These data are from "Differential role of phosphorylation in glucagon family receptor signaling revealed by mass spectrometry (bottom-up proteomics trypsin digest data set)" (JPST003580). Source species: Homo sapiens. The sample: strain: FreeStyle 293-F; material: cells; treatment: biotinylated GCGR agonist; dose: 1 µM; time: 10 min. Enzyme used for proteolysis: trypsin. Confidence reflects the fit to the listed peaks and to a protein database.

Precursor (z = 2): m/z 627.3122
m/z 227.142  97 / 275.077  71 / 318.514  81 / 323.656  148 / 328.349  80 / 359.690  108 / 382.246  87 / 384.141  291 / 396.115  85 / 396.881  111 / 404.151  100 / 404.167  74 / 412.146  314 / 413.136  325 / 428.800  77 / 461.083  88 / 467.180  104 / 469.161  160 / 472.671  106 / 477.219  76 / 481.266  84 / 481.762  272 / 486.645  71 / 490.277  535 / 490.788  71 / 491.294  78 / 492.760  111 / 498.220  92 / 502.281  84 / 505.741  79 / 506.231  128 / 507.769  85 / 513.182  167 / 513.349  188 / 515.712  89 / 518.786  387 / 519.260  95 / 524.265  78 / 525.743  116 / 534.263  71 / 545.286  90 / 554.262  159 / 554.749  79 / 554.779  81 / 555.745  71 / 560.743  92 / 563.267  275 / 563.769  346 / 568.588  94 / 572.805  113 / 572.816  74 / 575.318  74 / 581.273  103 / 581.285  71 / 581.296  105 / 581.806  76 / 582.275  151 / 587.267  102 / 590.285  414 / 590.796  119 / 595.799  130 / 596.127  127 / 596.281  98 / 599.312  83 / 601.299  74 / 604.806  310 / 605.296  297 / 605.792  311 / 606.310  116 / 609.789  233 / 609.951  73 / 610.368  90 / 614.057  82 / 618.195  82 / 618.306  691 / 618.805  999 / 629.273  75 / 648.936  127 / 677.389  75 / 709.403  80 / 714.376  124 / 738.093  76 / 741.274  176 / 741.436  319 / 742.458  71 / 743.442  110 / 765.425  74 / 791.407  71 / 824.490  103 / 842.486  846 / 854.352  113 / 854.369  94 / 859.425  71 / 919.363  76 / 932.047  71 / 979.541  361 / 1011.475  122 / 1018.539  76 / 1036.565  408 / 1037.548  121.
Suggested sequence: [Carbamidomethyl]-C[Carbamidomethyl]GHTNNLRPK (90%)
Theoretical neutral mass: 1252.6095 Da
Error: +0.3 ppm
Intensity explained: 43%
Bonds covered: 8 of 9
Source protein: Ubiquitin-ribosomal protein eL40 fusion protein (UBA52, P62987)
Position in protein: 115-124
Protein's organism: Homo sapiens
Measured neutral mass: 1252.610 Da
Residues whose order the peaks leave open: none
Assigned peaks: 513.35 is y4, 741.44 is y6, 842.49 is y7, 979.54 is y8, 490.28 is y8^2+, 1036.57 is y9, 518.79 is y9^2+, 275.08 is b2, 412.15 is b3, 513.18 is b4, 741.27 is b6, 854.35 is b7, 505.74 is b8^2+, 554.26 is b9^2+, 227.14 is y2-NH3, 610.37 is y5-NH3, 481.27 is y8-H2O^2+, 481.76 is y8-NH3^2+, 1018.54 is y9-H2O, 384.14 is a3, 618.31 is parent-H2O^2+, 618.81 is parent-NH3^2+